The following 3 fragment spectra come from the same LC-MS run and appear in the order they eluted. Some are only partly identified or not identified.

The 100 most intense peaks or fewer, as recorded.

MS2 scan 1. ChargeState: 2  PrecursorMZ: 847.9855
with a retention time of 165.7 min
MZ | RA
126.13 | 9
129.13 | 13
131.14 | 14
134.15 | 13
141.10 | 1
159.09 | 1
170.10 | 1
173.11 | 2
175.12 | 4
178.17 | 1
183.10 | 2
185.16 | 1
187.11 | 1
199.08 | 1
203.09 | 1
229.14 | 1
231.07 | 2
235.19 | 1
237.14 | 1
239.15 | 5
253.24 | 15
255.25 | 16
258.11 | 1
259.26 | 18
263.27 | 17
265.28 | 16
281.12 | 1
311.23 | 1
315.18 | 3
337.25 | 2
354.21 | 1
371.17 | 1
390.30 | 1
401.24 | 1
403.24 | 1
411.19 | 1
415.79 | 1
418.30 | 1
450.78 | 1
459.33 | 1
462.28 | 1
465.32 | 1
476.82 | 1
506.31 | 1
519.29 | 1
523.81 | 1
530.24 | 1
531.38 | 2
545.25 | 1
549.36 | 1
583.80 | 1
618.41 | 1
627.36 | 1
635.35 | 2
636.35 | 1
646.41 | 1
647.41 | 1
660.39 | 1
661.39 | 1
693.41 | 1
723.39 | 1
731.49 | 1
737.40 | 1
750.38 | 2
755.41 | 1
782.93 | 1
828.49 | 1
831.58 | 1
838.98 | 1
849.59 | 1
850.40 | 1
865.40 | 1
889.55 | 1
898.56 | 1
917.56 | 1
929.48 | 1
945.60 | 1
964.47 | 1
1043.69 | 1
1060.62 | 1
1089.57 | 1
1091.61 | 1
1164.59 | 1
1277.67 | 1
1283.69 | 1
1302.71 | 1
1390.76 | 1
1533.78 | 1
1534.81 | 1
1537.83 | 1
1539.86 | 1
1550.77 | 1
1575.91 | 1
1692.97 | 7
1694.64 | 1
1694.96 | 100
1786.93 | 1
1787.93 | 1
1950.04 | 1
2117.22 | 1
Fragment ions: 175.12 y1+, 506.31 y4+, 635.35 y5+, 750.38 y6+, 865.40 y7+, 964.47 y8+, 1164.59 y10+, 1277.67 y11+, 418.30 b1+, 531.38 b2+, 618.41 b3+, 731.49 b4+, 945.60 b6+, 1060.62 b7+, 390.30 a1+, 838.98 precursor-H2O++, 1694.96 precursor+, 126.13 reporter ion, 129.13 reporter ion, 131.14 reporter ion, 134.15 reporter ion, 636.35 y5+ 13C
Top candidate: [TMTpro]-LLSLVDDEAFIR (confidence 0.90)
Share of listed intensity explained: 55%
Measured neutral mass: 1693.956 Da
Residues whose order the peaks leave open: A9-I11

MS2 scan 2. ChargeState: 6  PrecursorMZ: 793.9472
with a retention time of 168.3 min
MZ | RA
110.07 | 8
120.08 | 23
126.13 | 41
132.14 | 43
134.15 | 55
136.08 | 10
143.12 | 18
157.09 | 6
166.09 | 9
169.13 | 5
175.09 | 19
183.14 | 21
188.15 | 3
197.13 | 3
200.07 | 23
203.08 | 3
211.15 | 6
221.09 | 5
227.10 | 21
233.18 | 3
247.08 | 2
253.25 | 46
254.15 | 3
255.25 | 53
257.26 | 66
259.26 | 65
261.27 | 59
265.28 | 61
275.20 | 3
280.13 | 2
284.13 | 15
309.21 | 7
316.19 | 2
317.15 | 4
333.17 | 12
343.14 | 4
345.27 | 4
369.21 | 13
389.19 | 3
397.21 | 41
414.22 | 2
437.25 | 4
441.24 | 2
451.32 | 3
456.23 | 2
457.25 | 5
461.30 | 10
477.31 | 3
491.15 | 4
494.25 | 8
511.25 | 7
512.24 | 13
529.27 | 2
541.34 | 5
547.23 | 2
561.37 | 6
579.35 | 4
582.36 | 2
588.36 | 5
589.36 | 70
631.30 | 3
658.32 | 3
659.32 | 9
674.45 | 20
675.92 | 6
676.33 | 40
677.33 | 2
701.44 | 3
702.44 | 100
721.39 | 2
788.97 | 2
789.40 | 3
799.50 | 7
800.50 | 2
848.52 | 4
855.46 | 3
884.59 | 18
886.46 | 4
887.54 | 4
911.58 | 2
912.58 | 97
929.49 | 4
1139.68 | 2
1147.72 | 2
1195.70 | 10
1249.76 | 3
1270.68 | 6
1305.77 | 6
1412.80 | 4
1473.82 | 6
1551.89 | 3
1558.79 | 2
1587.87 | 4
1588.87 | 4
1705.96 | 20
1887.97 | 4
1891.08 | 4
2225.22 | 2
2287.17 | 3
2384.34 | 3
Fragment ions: 451.32 y1+, 582.36 y2+, 855.46 y5+, 1249.76 b6+, 675.92 b7++, 788.97 b9++, 1705.96 b10+, 2384.34 b17-H2O+, 126.13 reporter ion, 132.14 reporter ion, 134.15 reporter ion
Top candidate: [TMTpro]-QSK[TMTpro]PVTTPEEIAQVATISANGDK[TMTpro]DIGNIISDAMK[TMTpro] (confidence 0.60)
Measured neutral mass: 4757.640 Da

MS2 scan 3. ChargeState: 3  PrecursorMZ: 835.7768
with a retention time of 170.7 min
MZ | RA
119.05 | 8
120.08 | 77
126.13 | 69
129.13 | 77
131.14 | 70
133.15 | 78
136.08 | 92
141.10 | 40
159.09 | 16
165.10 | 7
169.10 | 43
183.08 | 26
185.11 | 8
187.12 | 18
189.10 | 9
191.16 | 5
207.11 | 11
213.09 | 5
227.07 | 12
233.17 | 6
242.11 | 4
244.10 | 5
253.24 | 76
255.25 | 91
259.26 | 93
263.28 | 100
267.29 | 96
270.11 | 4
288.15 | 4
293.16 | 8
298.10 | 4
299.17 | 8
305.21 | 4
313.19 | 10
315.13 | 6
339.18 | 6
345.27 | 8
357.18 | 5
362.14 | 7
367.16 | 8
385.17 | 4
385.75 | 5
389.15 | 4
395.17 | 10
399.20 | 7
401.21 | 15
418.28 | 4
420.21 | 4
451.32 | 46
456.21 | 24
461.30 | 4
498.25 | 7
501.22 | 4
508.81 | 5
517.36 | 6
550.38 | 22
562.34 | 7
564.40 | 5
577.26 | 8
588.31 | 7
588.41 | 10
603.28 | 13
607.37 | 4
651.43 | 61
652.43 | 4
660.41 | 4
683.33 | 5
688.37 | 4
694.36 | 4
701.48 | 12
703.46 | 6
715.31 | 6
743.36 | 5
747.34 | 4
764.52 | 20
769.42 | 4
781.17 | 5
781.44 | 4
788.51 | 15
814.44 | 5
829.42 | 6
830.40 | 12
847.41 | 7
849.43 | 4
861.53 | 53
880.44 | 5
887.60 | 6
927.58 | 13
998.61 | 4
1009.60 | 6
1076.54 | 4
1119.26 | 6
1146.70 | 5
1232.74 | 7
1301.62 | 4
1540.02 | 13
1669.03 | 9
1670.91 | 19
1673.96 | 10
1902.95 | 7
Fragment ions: 451.32 y1+, 550.38 y2+, 651.43 y3+, 764.52 y4+, 927.58 y5+, 998.61 y6+, 1232.74 y8+, 385.17 b4+, 456.21 b5+, 603.28 b6+, 183.08 b2-H2O+, 270.11 b3-H2O+, 367.16 b4-H2O+, 357.18 a4+, 315.13 int. AQD, 120.08 imm. F, 136.08 imm. Y, 305.21 whole tag, 126.13 reporter ion, 129.13 reporter ion, 131.14 reporter ion, 133.15 reporter ion
Top candidate: [Acetyl]-ASSPAFLSAQDVGSFAYLTVK[TMTpro] (confidence 0.99)
Share of listed intensity explained: 40%
Measured neutral mass: 2504.309 Da
Residues whose order the peaks leave open: A1-P4, L7-G13, S14-F15

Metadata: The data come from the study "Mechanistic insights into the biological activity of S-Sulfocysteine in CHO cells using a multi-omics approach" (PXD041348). The sample derives from Cricetulus griseus. Sample conditions: run type: fraction series; strain: CHO-K1 GS; material: cells; extract: tryptic peptides, high pH reversed-phase fraction; fraction: fraction 3. The digest was prepared with trypsin. Spectra were acquired on timsTOF Pro.